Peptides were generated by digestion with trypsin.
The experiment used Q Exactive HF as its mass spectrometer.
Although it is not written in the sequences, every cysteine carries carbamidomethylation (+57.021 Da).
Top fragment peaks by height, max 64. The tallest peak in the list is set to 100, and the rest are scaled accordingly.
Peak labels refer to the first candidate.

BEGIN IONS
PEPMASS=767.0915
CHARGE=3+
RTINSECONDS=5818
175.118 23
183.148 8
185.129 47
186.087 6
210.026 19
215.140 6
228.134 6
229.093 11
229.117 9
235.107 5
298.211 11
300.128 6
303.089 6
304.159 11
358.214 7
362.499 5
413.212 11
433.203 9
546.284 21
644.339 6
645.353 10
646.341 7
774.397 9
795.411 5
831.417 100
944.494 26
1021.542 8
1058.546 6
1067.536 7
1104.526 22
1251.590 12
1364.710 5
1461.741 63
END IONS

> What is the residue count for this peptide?
Its length is 20 residues.

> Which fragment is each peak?
175.118 y1, 185.129 b2, 186.087 internal AN, 228.134 internal NL, 229.093 internal NN, 229.117 internal EV, 298.211 b3, 300.128 internal ANN, 304.159 y2, 358.214 internal PIF, 413.212 internal LANN, 433.203 y3, 546.284 y4, 645.353 y5, 774.397 y6, 795.411 y13 2+, 831.417 y7, 944.494 y8, 1104.526 y9, 1251.590 y10, 1461.741 y12

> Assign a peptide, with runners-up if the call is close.
- LALANNLKPIFCIGEVLEER 99%

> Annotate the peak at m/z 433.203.
The peak at m/z 433.203 is assigned to y3, which represents the last 3 residues (EER), charge 1+.

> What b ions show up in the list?
b2 and b3.